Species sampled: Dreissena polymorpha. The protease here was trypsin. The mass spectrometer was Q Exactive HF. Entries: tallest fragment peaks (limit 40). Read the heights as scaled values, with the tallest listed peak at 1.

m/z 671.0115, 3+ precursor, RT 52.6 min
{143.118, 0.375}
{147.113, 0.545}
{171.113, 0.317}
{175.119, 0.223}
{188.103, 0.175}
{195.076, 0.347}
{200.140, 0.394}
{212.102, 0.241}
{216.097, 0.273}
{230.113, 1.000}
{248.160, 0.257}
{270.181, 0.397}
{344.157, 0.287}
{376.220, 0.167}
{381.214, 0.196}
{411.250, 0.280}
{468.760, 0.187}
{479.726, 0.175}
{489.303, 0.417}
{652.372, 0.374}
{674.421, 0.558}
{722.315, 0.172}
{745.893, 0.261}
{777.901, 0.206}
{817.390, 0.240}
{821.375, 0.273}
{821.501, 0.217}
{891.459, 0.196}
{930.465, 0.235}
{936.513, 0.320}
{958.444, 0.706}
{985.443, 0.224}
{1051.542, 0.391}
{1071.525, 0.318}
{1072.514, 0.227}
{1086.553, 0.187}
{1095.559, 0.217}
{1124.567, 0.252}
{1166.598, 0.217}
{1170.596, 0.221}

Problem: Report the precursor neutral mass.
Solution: Using (m/z − 1.00728) × 3, the mass is 2010.013 Da.

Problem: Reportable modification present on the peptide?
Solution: Modified: yes (oxidation on M7).

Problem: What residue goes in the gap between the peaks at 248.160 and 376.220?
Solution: Peak-to-peak difference 128.060; matches glutamine (Q), residue mass 128.059.

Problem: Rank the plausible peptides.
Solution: TQNIKDM(+15.99)LDDFGKLQTK (confidence 0.99)

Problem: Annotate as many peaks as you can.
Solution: 147.113 y1; 212.102 b2-H2O; 230.113 b2; 248.160 y2; 344.157 b3; 376.220 y3; 411.250 y7^2+; 468.760 y8^2+; 489.303 y4; 674.421 y6; 745.893 y13-CH4SO^2+; 777.901 y13^2+; 891.459 y15^2+; 936.513 y8; 1051.542 y9

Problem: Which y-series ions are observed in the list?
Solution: y1, y2, y3, y4, y6, y7, y8, y9, y13 and y15.

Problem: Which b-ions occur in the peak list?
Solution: b2 and b3.

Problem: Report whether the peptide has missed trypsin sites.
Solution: 2 (after K5 and K13).